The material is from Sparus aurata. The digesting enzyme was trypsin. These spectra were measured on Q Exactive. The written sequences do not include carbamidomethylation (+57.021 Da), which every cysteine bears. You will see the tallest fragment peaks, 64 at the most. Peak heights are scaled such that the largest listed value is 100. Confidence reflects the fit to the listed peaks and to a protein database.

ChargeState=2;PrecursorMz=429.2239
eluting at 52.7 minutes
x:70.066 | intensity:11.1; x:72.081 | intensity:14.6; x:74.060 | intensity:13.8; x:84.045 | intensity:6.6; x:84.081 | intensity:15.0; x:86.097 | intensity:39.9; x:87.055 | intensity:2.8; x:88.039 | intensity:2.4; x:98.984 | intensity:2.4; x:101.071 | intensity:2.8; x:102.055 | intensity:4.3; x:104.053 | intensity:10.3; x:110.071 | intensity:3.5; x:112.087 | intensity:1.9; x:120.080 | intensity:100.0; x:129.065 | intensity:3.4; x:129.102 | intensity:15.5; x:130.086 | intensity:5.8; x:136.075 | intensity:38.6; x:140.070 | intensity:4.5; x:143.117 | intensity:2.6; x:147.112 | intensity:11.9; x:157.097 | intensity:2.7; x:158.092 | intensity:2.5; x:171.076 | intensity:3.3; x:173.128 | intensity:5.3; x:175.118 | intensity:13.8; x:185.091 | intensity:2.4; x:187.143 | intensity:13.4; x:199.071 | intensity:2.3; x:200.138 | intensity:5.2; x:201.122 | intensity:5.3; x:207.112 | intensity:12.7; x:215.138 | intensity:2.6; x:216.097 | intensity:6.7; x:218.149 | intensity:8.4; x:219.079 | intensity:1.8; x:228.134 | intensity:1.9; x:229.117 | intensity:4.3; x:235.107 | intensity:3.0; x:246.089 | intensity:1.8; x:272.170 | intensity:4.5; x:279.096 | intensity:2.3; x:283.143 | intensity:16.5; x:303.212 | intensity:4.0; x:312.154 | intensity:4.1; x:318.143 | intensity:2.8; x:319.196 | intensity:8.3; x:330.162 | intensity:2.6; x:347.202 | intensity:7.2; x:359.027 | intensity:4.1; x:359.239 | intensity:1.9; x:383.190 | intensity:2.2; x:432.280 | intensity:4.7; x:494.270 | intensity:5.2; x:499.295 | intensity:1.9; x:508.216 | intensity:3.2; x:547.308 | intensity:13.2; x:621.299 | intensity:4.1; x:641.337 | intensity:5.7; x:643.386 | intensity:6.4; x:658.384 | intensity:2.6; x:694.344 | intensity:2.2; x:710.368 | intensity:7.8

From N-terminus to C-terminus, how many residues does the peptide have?
The peptide is 7 residues long.

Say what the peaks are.
- 147.11: y1 +K
- 218.15: y2 +A
- 319.20: y3 +T
- 432.28: y4 +L
- 547.31: y5 +D
- 710.37: y6 +Y
- 129.10: y1-H2O
- 130.09: y1-NH3
- 200.14: y2-H2O
- 201.12: y2-NH3
- 283.14: a2
- 187.14: int LT-CO
- 215.14: int LT
- 229.12: int DL
- 279.10: int YD
- 312.15: int DLT-H2O
- 330.16: int DLT
- 74.06: imm. T
- 84.08: imm. K-NH3
- 86.10: imm. L/I
- 88.04: imm. D
- 120.08: imm. F
- 136.08: imm. Y

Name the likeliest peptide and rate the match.
FYDLTAK
Confidence: 0.99

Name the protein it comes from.
Glutathione peroxidase 1-like (GPX1, A0ACD6B6X8), residues 4 to 10 (not unique: other genes encoding it, 1).

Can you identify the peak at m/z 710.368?
That's y6 at m/z 710.368, in other words the last 6 residues (YDLTAK), charge 1+.

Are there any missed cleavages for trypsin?
No site was missed.